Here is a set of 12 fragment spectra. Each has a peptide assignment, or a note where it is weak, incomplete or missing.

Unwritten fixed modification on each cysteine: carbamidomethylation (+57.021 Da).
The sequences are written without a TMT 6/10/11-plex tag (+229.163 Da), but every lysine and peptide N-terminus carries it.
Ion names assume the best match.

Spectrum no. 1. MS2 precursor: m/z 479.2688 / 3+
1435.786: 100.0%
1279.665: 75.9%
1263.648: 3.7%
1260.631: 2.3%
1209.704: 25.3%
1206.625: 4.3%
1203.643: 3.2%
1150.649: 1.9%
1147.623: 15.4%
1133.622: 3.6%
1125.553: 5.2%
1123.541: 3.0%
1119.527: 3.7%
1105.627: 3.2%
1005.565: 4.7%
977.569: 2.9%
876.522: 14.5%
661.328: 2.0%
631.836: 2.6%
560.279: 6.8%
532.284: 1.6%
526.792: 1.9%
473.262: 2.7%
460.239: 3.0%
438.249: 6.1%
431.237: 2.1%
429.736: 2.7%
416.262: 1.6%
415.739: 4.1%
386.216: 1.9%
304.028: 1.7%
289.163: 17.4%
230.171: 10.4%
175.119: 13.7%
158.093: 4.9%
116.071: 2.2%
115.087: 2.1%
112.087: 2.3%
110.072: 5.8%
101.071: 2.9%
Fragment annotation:
175.119,y1
431.237,y3
560.279,y4
876.522,b4
1005.565,b5
1133.622,b6
158.093,y1-NH3
977.569,a5
1105.627,a6
473.262,parent-H2O+++
1435.786,parent
101.071,immonium Q
112.087,immonium R-NH3
230.171,cleaved tag
Shortlist:
#1 SKSDEQQR (75%)

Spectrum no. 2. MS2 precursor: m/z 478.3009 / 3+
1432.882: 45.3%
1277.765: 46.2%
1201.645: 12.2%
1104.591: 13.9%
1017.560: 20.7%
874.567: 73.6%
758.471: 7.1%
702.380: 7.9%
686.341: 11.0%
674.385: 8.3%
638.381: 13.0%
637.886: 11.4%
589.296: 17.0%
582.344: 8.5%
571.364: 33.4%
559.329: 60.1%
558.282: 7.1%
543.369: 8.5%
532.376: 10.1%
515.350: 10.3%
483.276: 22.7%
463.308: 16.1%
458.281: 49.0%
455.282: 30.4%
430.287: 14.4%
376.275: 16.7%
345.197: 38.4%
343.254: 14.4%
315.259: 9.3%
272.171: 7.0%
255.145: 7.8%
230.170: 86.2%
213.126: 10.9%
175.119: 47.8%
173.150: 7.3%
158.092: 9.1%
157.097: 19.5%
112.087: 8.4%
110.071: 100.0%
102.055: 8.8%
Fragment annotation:
175.119,y1
532.376,y2
874.567,y6
343.254,b1
559.329,b3
158.092,y1-NH3
515.350,y2-NH3
758.471,y5-NH3
315.259,a1
1432.882,parent
112.087,immonium R-NH3
230.170,cleaved tag
Shortlist:
#1 LTDVGSVKR (80%)

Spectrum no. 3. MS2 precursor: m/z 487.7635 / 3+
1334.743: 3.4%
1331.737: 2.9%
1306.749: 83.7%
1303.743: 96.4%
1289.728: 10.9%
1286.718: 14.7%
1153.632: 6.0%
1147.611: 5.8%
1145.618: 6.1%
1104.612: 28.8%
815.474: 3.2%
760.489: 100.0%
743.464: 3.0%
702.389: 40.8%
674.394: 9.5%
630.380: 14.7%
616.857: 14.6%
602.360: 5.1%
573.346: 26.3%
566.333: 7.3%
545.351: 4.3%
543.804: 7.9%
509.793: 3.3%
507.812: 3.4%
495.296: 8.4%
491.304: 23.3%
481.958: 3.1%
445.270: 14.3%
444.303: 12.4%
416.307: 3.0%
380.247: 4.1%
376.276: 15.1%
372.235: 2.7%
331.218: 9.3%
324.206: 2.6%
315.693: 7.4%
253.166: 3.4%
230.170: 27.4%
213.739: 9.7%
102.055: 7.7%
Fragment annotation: none
Shortlist: unknown

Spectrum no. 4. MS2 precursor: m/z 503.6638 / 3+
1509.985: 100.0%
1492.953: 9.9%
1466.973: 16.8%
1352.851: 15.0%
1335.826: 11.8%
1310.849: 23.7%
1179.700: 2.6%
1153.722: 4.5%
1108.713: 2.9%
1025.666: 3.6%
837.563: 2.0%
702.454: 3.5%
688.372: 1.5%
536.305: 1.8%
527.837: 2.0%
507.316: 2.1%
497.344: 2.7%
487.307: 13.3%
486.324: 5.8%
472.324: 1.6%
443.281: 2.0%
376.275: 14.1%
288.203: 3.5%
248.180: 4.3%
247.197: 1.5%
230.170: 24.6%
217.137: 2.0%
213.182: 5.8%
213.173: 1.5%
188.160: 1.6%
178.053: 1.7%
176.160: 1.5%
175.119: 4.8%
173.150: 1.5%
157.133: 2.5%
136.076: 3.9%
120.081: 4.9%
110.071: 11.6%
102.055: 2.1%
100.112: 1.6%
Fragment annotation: none
Shortlist: none found

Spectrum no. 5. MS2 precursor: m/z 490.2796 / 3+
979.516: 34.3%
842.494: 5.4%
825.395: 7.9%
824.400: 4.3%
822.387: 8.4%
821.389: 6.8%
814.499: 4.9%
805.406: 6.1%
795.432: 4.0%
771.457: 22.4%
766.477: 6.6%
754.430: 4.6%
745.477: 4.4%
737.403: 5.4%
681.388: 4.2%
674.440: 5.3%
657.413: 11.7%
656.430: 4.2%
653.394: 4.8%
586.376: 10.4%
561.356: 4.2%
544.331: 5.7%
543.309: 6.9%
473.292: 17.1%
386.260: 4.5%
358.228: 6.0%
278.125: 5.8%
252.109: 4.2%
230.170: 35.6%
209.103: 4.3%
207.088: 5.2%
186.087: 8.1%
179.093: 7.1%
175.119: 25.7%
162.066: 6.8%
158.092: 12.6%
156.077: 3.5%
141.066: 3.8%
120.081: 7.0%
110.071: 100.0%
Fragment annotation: none
Shortlist: unassigned

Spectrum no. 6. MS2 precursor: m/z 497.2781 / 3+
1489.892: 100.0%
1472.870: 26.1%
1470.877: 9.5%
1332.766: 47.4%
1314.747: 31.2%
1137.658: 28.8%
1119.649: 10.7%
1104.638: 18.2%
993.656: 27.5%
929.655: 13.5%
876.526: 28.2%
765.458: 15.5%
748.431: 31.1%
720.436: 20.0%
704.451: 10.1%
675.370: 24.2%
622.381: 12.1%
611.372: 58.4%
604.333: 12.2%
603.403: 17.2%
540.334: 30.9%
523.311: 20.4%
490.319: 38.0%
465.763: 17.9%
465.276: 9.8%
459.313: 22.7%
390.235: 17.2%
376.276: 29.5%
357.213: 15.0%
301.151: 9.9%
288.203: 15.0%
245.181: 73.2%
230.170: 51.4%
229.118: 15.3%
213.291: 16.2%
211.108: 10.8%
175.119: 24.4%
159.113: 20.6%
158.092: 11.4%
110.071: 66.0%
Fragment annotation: none
Shortlist: no confident match

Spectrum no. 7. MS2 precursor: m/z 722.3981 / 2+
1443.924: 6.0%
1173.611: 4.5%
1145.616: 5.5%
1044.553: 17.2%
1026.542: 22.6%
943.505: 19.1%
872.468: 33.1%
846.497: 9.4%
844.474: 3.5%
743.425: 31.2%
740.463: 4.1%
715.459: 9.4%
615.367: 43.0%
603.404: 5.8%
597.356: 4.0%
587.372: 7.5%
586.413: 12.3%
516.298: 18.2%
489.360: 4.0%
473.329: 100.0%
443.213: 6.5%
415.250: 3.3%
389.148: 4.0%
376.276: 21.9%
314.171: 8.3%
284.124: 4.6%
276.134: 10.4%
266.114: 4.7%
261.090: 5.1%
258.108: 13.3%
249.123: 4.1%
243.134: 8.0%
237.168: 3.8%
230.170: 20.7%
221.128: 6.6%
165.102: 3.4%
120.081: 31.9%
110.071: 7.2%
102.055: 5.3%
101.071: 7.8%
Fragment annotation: none
Shortlist: no peptide assigned

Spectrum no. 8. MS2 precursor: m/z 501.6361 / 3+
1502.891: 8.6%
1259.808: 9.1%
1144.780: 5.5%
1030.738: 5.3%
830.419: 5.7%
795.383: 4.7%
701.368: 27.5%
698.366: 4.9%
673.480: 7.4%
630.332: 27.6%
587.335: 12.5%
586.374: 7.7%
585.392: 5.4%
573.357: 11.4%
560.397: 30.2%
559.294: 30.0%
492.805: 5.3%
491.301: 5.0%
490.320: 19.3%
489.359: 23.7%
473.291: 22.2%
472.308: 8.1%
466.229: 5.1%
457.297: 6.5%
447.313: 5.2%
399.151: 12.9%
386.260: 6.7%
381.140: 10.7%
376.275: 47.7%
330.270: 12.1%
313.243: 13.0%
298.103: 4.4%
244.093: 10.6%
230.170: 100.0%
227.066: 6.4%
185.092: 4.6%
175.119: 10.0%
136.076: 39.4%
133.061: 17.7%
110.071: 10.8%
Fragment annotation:
376.275,y1
489.359,y2
560.397,y3
673.480,y4
830.419,b5
1502.891,parent
230.170,cleaved tag
Shortlist:
#1 AERDELAIK (95%)
Modified residues: only the fixed ones; Calculated mass: 1501.8870 Da; From protein: Rootletin (CROCC, Q5TZA2); Location: 102-110; Taxon: Homo sapiens; Residues the ladder does not order: A1-E5

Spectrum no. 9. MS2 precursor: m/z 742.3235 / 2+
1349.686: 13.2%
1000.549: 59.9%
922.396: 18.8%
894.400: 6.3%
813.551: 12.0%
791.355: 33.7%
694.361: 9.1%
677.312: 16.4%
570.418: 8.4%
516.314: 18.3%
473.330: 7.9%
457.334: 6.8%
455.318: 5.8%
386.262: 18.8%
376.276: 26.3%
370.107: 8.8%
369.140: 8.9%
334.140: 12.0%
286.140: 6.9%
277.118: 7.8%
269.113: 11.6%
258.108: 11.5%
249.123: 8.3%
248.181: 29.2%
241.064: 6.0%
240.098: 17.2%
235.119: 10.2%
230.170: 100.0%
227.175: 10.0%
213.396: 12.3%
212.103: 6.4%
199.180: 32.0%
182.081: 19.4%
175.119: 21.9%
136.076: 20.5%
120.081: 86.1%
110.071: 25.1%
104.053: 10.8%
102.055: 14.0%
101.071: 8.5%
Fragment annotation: none
Shortlist: no peptide assigned

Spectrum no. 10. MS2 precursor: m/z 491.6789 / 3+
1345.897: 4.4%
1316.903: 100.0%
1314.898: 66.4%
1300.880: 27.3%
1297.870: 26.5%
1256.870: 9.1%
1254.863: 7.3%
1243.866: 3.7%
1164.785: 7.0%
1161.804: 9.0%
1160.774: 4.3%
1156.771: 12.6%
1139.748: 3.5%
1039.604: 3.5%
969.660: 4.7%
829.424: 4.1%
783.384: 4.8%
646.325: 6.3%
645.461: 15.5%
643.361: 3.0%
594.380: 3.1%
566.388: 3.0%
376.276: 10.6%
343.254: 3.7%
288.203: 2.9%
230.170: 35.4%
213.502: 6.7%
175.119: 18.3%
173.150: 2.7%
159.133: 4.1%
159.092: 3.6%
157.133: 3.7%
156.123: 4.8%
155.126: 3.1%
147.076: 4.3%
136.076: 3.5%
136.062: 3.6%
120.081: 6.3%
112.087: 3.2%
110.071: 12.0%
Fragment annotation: none
Shortlist: no peptide assigned

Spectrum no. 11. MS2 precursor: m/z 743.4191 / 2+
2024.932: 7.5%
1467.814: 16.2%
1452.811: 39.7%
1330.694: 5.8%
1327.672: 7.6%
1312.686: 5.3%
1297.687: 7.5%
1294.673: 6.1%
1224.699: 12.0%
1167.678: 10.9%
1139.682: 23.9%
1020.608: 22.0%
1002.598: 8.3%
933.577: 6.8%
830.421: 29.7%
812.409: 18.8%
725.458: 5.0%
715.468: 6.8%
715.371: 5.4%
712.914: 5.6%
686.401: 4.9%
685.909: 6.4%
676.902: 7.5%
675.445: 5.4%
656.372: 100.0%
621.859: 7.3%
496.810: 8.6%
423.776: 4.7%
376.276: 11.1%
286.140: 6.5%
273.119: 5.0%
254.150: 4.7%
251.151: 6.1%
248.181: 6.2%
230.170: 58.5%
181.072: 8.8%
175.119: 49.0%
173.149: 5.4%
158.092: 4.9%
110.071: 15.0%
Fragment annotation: none
Shortlist: unassigned

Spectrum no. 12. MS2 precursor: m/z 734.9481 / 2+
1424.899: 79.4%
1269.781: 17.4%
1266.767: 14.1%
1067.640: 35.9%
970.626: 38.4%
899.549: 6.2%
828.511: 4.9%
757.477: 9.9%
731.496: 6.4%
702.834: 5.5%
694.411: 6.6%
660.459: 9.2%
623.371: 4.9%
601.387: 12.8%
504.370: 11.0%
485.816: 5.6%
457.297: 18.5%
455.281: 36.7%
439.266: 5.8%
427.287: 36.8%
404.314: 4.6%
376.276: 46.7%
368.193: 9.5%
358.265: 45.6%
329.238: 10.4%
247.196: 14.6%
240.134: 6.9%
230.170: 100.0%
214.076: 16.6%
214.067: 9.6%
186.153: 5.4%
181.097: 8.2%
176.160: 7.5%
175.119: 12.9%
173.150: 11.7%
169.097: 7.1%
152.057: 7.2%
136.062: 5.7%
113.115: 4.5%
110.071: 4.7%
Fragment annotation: none
Shortlist: no reliable match

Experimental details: The sample under study is from Homo sapiens. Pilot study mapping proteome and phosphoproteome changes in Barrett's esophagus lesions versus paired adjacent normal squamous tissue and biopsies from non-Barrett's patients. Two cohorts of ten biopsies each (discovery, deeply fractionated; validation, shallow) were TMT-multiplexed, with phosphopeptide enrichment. Digested with trypsin. Run on Q Exactive HF-X. Where isotope peaks gave a fragment's charge, it was converted to its singly charged m/z.